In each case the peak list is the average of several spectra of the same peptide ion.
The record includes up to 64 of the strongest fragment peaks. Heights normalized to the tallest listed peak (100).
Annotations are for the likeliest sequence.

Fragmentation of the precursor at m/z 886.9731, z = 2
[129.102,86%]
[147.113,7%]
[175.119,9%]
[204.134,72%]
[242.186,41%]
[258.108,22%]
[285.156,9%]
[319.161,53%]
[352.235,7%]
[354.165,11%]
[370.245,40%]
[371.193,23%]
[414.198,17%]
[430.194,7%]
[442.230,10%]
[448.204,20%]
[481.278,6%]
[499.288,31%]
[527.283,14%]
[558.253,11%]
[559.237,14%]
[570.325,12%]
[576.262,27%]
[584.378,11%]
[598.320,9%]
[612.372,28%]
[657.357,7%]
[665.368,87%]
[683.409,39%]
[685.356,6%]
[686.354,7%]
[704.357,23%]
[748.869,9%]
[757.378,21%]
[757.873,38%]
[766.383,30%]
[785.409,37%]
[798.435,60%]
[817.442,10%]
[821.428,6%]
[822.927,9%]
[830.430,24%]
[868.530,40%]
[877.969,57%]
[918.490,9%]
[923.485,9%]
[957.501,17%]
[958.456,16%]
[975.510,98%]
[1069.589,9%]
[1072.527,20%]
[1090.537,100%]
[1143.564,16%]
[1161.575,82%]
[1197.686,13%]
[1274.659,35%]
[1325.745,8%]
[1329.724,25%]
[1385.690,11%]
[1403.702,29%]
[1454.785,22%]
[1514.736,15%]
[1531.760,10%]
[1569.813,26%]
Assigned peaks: 147.113 is y_1 +K | 204.134 is y_2 +G | 319.161 is y_3 +N[+0.9840] | 448.204 is y_4 +E | 576.262 is y_5 +Q | 704.357 is y_6 +K | 817.442 is y_7 +L | 918.490 is y_8 +T | 975.510 is y_9 +G | 1090.537 is y_10 +N[+0.9840] | 1161.575 is y_11 +A | 1274.659 is y_12 +L | 1403.702 is y_13 +E | 1531.760 is y_14 +Q | 766.383 is y_14²⁺ | 830.430 is y_15²⁺ +K | 242.186 is b_2 +LK | 370.245 is b_3 +Q | 499.288 is b_4 +E | 612.372 is b_5 +L | 683.409 is b_6 +A | 798.435 is b_7 +N[+0.9840] | 1069.589 is b_10 +GTL | 1197.686 is b_11 +K | 1325.745 is b_12 +Q | 1454.785 is b_13 +E | 1569.813 is b_14 +N[+0.9840] | 785.409 is b_14²⁺ | 129.102 is y_1-H2O | 430.194 is y_4-H2O | 558.253 is y_5-H2O | 559.237 is y_5-NH3 | 957.501 is y_9-H2O | 1072.527 is y_10-H2O | 1143.564 is y_11-H2O | 1385.690 is y_13-H2O | 1514.736 is y_14-NH3 | 757.378 is y_14-H2O²⁺ | 757.873 is y_14-NH3²⁺ | 821.428 is y_15-H2O²⁺ | 352.235 is b_3-H2O | 481.278 is b_4-H2O | 584.378 is a_5 | 877.969 is precursor-H2O²⁺ | 258.108 is int. QE | 371.193 is int. QEL | 442.230 is int. QELA
Match: LKQELAN[+0.9840]GTLKQEN[+0.9840]GK
Confidence: 99%
Backbone bonds with an ion: 15 of 15
Protein: Multidrug efflux pump subunit AcrA (acrA, P0AE06)
Stretches of unproven order: none

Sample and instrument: The origin of the sample is Escherichia coli. Fragmented using HCD.